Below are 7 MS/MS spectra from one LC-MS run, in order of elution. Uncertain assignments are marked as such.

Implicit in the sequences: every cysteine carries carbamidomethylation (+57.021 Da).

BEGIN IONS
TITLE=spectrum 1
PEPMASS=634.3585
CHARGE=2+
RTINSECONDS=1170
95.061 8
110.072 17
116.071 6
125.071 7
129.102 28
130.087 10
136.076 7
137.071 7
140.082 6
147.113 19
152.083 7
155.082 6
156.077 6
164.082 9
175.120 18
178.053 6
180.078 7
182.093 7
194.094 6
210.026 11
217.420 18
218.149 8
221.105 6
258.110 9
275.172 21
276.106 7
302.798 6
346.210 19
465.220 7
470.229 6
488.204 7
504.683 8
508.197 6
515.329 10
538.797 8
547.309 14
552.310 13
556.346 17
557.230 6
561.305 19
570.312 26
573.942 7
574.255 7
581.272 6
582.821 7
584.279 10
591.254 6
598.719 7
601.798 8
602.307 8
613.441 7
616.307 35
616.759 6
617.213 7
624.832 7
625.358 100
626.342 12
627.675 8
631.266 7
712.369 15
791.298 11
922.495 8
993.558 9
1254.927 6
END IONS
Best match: (ac)-RAQGEKPLAGAK, 80%; else other, 20%
Measured neutral mass: 1266.702 Da
Peak labels:
- y1, 147.113
- y2, 218.149
- y3, 275.172
- y4, 346.210
- y6, 556.346
- b5, 584.279
- b6, 712.369
- b8, 922.495
- b9, 993.558
- b11^2+, 561.305
- y1-H2O, 129.102
- y1-NH3, 130.087
- b11-H2O^2+, 552.310
- precursor-H2O^2+, 625.358

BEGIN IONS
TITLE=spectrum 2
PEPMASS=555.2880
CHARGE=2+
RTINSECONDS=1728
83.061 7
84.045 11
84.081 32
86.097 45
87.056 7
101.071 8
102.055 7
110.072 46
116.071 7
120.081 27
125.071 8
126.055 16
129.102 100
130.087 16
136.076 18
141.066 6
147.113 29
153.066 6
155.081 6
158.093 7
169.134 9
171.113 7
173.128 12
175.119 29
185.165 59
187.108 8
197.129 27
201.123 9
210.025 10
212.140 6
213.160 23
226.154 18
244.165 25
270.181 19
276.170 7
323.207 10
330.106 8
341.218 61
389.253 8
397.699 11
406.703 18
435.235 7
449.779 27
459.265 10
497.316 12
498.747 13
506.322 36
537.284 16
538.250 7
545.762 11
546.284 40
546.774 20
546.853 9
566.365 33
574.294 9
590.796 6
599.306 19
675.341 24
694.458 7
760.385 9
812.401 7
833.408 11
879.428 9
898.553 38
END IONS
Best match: (+26)-LGTHTDNIGR, 35%; else other, 65%
Measured neutral mass: 1108.561 Da
Peak labels:
- y1, 175.119
- y4, 459.265
- y5, 574.294
- y6, 675.341
- y7, 812.401
- y7^2+, 406.703
- b2, 197.129
- b4, 435.235
- y1-NH3, 158.093
- y7-H2O^2+, 397.699
- a2, 169.134
- a3, 270.181
- precursor-H2O^2+, 546.284
- precursor-NH3^2+, 546.774
- imm L/I, 86.097
- imm N, 87.056
- imm H, 110.072

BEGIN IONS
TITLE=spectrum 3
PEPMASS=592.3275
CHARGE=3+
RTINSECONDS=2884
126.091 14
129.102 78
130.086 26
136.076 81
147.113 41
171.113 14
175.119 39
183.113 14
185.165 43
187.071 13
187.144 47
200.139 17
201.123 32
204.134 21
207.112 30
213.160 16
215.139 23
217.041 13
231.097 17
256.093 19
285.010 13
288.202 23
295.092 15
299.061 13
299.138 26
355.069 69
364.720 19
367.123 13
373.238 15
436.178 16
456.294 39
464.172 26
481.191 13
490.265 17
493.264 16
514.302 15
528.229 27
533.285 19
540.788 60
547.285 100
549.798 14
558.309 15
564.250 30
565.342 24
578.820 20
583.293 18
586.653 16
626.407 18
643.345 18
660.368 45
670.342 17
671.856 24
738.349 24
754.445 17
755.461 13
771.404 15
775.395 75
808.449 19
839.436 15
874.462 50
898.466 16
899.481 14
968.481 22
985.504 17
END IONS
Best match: (ac)-KTKPYIQVDIGGGQTK, 40%; else other, 60%
Measured neutral mass: 1773.961 Da
Peak labels:
- y1, 147.113
- y5, 490.265
- y6, 547.285
- y8, 775.395
- y9, 874.462
- b1, 171.113
- b5, 660.368
- b9^2+, 558.309
- y1-H2O, 129.102
- y1-NH3, 130.086
- y10-NH3, 985.504
- b5-NH3, 643.345
- b9-NH3^2+, 549.798
- precursor-NH3^3+, 586.653
- imm Y, 136.076

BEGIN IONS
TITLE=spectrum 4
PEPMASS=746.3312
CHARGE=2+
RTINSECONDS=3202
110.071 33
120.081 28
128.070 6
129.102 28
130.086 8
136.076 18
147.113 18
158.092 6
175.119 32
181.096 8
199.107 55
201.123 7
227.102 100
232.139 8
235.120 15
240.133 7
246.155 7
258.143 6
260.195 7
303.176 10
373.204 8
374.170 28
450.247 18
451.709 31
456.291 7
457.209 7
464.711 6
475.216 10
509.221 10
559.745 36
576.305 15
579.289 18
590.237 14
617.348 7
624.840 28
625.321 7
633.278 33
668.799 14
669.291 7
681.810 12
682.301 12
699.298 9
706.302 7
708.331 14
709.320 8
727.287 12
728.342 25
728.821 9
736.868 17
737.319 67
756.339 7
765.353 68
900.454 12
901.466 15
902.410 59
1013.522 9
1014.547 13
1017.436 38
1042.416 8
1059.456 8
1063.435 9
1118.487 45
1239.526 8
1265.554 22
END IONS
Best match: (+26)-EAFTDHGEEFAGR, 90%
Modified residues: an acetaldehyde adduct on the N-terminus; Calculated mass: 1490.6426 Da; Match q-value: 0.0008; Measured neutral mass: 1490.648 Da; Stretches of unproven order: none
Peak labels:
- y1, 175.119
- y2, 232.139
- y3, 303.176
- y4, 450.247
- y5, 579.289
- y6, 708.331
- y7, 765.353
- y8, 902.410
- y8^2+, 451.709
- y9, 1017.436
- y9^2+, 509.221
- y10, 1118.487
- y10^2+, 559.745
- y11, 1265.554
- y11^2+, 633.278
- y12^2+, 668.799
- b2, 227.102
- b3, 374.170
- b4, 475.216
- b5, 590.237
- b9, 1042.416
- y1-NH3, 158.092
- b4-H2O, 457.209
- a1, 128.070
- a2, 199.107
- precursor-H2O^2+, 737.319
- imm H, 110.071
- imm F, 120.081

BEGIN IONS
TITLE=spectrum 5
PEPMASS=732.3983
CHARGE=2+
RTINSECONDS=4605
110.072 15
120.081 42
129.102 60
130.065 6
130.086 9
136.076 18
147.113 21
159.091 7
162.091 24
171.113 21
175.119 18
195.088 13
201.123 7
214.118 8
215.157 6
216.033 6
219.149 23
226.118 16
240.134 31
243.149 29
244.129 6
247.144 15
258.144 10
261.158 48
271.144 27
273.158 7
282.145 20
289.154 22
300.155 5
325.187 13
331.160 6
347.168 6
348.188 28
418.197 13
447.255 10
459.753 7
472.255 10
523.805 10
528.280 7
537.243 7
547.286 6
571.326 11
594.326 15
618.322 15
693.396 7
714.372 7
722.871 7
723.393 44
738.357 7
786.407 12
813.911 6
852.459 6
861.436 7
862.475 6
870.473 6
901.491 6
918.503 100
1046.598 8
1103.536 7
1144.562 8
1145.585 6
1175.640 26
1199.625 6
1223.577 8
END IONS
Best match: (ac)-FVEKPQVFVSNK, 85%; else other, 15%
Modified residues: acetylation on the N-terminus; Calculated mass: 1462.7820 Da; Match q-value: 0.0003; Measured neutral mass: 1462.782 Da; Stretches of unproven order: F1-V2, P5-Q6
Peak labels:
- y1, 147.113
- y2, 261.158
- y3, 348.188
- y4, 447.255
- y5, 594.326
- y6, 693.396
- y8, 918.503
- y8^2+, 459.753
- y9, 1046.598
- y9^2+, 523.805
- y10, 1175.640
- b2, 289.154
- b3, 418.197
- b7, 870.473
- y1-H2O, 129.102
- y1-NH3, 130.086
- y2-NH3, 244.129
- y3-NH3, 331.160
- b2-H2O, 271.144
- b4-H2O, 528.280
- b7-H2O, 852.459
- a1, 162.091
- precursor-H2O^2+, 723.393
- internal-VF-CO, 219.149
- internal-PQ, 226.118
- internal-EK-H2O, 240.134
- internal-VF, 247.144
- internal-EK, 258.144
- internal-PQV, 325.187
- internal-PQVF, 472.255
- internal-PQVFV, 571.326
- imm F, 120.081

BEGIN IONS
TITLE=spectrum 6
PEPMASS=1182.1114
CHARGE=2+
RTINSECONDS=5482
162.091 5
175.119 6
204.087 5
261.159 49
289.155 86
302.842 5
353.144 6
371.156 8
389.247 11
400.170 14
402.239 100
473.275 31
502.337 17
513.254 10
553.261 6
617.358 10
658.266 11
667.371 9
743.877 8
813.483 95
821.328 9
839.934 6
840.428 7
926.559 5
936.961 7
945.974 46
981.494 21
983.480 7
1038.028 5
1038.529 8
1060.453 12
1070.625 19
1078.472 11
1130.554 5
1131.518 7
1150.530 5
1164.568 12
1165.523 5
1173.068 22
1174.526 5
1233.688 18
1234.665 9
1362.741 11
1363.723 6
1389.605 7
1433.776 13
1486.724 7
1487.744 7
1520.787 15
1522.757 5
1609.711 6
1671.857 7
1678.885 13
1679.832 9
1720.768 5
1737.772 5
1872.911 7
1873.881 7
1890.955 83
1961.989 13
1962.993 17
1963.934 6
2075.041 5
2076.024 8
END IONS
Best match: (+26)-VYLAPDGTSAEYGSIPVDINKK, 85%; else other, 15%
Modified residues: an acetaldehyde adduct on the N-terminus; Calculated mass: 2362.2056 Da; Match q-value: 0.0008; Measured neutral mass: 2362.208 Da; Stretches of unproven order: V1-Y2, P5-D6, G7-T8, G13-S14, P16-V17, N20-K22
Peak labels:
- y3, 389.247
- y4, 502.337
- y5, 617.358
- y7, 813.483
- y8, 926.559
- y10, 1070.625
- y11, 1233.688
- y12, 1362.741
- y13, 1433.776
- y14, 1520.787
- y16, 1678.885
- y16^2+, 839.934
- y18, 1890.955
- y18^2+, 945.974
- y19, 1961.989
- y19^2+, 981.494
- y20, 2075.041
- y20^2+, 1038.028
- b2, 289.155
- b3, 402.239
- b4, 473.275
- b11, 1130.554
- y18-H2O, 1872.911
- y18-NH3, 1873.881
- y18-H2O^2+, 936.961
- b10-H2O, 983.480
- a2, 261.159
- internal-PDGT, 371.156
- y20^2+ 13C, 1038.529
- y19 13C, 1962.993

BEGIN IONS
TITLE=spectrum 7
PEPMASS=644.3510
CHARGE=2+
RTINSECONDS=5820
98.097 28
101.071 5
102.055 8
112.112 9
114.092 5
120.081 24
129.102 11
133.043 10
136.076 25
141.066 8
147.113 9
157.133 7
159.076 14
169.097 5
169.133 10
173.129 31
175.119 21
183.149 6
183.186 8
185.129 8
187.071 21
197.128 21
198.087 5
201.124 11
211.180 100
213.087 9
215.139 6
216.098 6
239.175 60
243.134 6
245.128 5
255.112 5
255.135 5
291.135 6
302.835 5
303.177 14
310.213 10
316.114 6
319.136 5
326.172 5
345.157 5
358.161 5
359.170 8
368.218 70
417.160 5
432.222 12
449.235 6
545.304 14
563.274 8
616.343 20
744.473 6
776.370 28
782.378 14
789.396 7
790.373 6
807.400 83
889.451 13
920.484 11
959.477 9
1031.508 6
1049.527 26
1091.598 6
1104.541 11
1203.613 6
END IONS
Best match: (+26)-IVEIPFNSTNK, 80%; else other, 20%
Measured neutral mass: 1286.687 Da
Peak labels:
- y1, 147.113
- y4, 449.235
- y5, 563.274
- y7, 807.400
- y8, 920.484
- y9, 1049.527
- b2, 239.175
- b3, 368.218
- y1-H2O, 129.102
- y7-H2O, 789.396
- y7-NH3, 790.373
- y9-H2O, 1031.508
- a1, 112.112
- a2, 211.180
- internal-TN-H2O, 198.087
- internal-EI-CO, 215.139
- internal-TN, 216.098
- internal-EI, 243.134
- internal-PF, 245.128
- internal-PFN, 359.170
- imm E, 102.055
- imm F, 120.081

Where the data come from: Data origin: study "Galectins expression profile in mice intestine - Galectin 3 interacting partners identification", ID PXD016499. This sample is of Mus musculus origin. Sample details: strain: C57BL/6; material: jejunum enterocytes. Digestion protease: trypsin. MS/MS fragmentation: HCD.